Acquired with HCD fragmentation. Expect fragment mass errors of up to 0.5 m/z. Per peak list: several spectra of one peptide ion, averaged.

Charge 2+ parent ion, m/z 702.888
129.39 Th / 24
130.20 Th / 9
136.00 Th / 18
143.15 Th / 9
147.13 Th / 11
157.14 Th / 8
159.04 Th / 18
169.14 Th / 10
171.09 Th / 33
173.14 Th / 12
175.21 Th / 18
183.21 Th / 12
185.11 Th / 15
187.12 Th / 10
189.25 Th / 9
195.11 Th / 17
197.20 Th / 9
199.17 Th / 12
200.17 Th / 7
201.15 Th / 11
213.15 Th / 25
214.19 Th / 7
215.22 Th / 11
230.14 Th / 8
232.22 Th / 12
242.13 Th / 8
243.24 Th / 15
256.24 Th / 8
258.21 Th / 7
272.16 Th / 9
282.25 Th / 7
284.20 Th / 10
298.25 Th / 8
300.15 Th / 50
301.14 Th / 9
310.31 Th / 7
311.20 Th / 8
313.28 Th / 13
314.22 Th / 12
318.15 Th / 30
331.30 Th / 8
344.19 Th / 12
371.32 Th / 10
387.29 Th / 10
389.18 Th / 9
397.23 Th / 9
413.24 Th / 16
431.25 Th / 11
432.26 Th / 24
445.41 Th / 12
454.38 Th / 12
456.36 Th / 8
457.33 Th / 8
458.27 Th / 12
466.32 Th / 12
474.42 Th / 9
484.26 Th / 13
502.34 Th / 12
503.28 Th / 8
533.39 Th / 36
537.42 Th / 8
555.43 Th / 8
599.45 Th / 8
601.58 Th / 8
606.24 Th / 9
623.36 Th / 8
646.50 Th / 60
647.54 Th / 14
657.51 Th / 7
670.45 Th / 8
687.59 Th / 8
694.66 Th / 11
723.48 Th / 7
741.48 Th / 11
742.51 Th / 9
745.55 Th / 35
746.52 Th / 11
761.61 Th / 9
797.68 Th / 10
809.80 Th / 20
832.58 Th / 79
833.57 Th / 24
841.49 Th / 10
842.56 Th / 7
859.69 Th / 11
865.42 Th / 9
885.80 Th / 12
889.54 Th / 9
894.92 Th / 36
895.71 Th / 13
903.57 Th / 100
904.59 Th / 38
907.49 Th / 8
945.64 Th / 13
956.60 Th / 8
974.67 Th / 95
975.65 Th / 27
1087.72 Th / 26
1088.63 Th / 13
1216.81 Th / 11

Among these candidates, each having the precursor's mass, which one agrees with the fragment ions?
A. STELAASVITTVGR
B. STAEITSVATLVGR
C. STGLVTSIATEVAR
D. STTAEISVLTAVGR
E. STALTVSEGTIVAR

Answer: A

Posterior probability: 0.99
Fragment assignments: 175.21 [y(1)]; 232.22 [y(2)]; 331.30 [y(3)]; 432.26 [y(4)]; 533.39 [y(5)]; 646.50 [y(6)]; 745.55 [y(7)]; 832.58 [y(8)]; 903.57 [y(9)]; 974.67 [y(10)]; 1087.72 [y(11)]; 1216.81 [y(12)]; 189.25 [b(2)]; 318.15 [b(3)]; 431.25 [b(4)]; 502.34 [b(5)]; 157.14 [y(1)-H2O]; 215.22 [y(2)-NH3]; 313.28 [y(3)-H2O]; 171.09 [b(2)-H2O]; 300.15 [b(3)-H2O]; 413.24 [b(4)-H2O]; 484.26 [b(5)-H2O]; 555.43 [b(6)-H2O]; 741.48 [b(8)-H2O]; 474.42 [a(5)]; 945.64 [a(10)]; 647.54 [y(6) isotope]; 746.52 [y(7) isotope]; 833.57 [y(8) isotope]; 904.59 [y(9) isotope]; 975.65 [y(10) isotope]; 1088.63 [y(11) isotope]